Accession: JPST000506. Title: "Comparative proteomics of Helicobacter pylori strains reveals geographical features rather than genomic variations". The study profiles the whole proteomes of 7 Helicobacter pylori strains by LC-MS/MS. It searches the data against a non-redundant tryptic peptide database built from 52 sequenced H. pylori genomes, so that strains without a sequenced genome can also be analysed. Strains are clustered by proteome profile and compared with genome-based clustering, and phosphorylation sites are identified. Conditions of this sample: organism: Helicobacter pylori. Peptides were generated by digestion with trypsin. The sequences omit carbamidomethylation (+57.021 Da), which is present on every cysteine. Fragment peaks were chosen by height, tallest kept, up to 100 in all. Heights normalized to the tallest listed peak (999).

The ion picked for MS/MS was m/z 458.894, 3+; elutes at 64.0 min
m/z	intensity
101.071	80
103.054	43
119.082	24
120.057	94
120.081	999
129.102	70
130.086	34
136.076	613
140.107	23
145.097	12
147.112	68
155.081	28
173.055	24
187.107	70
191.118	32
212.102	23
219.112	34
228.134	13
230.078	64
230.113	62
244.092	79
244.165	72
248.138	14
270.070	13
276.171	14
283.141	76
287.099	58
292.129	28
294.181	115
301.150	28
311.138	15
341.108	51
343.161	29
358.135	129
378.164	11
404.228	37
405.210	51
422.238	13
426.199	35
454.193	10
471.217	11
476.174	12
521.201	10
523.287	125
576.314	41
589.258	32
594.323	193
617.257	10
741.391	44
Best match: INDGAYFATQFK (high)
Calculated monoisotopic mass: 1373.6616 Da
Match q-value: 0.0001
Residues the ladder does not order: I1-N2, G4-A5
What each peak is: y1 at 147.11 | y2 at 294.18 | y3 at 422.24 | y4 at 523.29 | y5 at 594.32 | y6 at 741.39 | b2 at 228.13 | b3 at 343.16 | b5 at 471.22 | y1-H2O at 129.10 | y1-NH3 at 130.09 | y2-H2O at 276.17 | y3-H2O at 404.23 | y3-NH3 at 405.21 | y5-H2O at 576.31 | b5-NH3 at 454.19 | b6-NH3 at 617.26 | internal DG at 173.06 | internal FA-CO at 191.12 | internal TQ-H2O at 212.10 | internal FA at 219.11 | internal ND at 230.08 | internal TQ at 230.11 | internal DGA at 244.09 | internal YF-CO at 283.14 | internal NDG at 287.10 | internal GAY at 292.13 | internal ATQ at 301.15 | internal YF at 311.14 | internal NDGA at 358.14 | Imm-Q at 101.07 | Imm-F at 120.08 | Imm-Y at 136.08